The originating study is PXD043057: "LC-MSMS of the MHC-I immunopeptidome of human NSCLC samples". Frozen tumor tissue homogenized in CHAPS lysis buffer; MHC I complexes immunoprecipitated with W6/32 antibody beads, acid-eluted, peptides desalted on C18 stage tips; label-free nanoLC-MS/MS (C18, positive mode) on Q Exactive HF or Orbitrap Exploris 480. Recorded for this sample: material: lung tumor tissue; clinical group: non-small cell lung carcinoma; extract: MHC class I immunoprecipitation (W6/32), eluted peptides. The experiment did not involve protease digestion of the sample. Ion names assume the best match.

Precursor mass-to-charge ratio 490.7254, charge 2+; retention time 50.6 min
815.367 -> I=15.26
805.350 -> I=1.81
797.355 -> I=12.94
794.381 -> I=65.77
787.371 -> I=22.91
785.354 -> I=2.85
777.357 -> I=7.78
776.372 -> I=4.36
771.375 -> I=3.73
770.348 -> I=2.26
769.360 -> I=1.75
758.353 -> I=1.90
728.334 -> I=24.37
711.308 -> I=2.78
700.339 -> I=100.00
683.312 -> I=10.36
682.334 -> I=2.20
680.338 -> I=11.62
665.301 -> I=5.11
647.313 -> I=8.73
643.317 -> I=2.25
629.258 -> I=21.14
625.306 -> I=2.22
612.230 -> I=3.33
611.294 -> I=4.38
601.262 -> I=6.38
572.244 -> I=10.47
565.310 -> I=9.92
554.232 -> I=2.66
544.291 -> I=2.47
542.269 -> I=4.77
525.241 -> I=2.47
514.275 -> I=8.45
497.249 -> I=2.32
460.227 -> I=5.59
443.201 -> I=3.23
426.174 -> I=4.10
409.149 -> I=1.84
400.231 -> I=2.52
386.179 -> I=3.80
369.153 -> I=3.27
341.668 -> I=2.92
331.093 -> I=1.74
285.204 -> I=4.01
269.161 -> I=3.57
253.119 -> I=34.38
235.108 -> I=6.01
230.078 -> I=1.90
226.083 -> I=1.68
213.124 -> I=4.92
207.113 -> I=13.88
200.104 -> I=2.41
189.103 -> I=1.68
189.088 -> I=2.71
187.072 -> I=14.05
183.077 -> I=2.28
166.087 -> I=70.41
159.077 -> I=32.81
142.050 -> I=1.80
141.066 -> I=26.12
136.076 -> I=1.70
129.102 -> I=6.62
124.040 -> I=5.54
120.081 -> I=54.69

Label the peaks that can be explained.
y1 +F (166.09), y2 +S (253.12), y5 +RGV (565.31), y6 +D (680.34), y7 +N (794.38), b2 +GE (187.07), b5 +NDR (572.24), b7 +GV (728.33), b8 +S (815.37), y2-H2O (235.11), y7-H2O (776.37), y7-NH3 (777.36), b5-H2O (554.23), b7-NH3 (711.31), b8-H2O (797.36), a2 (159.08), a7 (700.34), a8 (787.37), ND internal (230.08), NDR internal (386.18), RGVS internal (400.23), NDRG internal (443.20), imm. F (120.08)

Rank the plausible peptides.
  GENDRGVSF	0.99

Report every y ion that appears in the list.
y1, y2, y5, y6 and y7.

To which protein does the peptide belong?
Serine/threonine-protein phosphatase PP1-alpha catalytic subunit (PPP1CA, P62136), residues 217 to 225; number of other genes with the same peptide: 2.

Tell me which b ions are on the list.
b2, b5, b7 and b8.

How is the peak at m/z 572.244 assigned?
The ion at m/z 572.244 is b5, corresponding to the first 5 residues (GENDR), charge 1+.